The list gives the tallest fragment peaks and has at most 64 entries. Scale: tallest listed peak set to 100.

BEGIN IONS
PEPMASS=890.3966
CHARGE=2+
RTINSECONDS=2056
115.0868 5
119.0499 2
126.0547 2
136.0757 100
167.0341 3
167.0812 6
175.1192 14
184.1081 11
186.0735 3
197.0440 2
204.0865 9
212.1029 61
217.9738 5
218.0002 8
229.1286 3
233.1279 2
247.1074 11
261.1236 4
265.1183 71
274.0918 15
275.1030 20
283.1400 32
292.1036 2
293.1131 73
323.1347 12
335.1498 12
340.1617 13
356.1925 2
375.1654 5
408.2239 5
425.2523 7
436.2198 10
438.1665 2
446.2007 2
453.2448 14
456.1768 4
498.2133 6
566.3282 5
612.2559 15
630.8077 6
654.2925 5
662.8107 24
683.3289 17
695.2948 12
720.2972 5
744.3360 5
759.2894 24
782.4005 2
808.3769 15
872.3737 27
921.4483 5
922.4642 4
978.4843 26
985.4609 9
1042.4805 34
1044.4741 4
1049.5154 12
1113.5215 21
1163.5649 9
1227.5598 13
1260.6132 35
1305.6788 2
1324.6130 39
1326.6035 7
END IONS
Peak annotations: y1 +R (175.1192) | y2 +C[Carbamidomethyl] (335.1498) | y3 +Y (498.2133) | y4 +N (612.2559) | y5 +M[Oxidation] (759.2894) | y6 +I (872.3737) | y7 +L (985.4609) | y8 +G (1042.4805) | y9 +A (1113.5215) | y10 +N (1227.5598) | y11 +P (1324.6130) | y11^2+ (662.8107) | y12^2+ +Y (744.3360) | b2 +EY (293.1131) | b3 +Y (456.1768) | y5-CH4SO (695.2948) | y6-CH4SO (808.3769) | y8-CH4SO (978.4843) | y9-CH4SO (1049.5154) | y10-CH4SO (1163.5649) | y11-CH4SO (1260.6132) | y11-CH4SO^2+ (630.8077) | y11-NH3^2+ (654.2925) | b2-H2O (275.1030) | b3-H2O (438.1665) | b6-H2O (720.2972) | a2 (265.1183) | internal PN-CO (184.1081) | internal PN (212.1029) | internal YP-CO (233.1279) | internal YP (261.1236) | internal PNA (283.1400) | internal PNAG (340.1617) | internal NAGL (356.1925) | internal YPN (375.1654) | internal YPNA (446.2007) | internal PNAGL (453.2448) | internal PNAGLI (566.3282) | imm Y (136.0757)
Plausible peptides:
1. EYYPNAGLIM[Oxidation]NYC[Carbamidomethyl]R - 0.99
Chemical formula: C78H114N20O24S2 | Precursor error: +1.7 ppm | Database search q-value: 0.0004 | Organism: Homo sapiens | Precursor neutral mass: 1778.779 Da | Termini: one end was not made by the enzyme

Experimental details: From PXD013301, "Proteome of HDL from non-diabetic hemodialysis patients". Sample source (organism): Homo sapiens. Sample conditions: material: HDL from plasma; clinical group: healthy control (potential kidney donor). Digestion: trypsin. Acquisition was done on Q Exactive.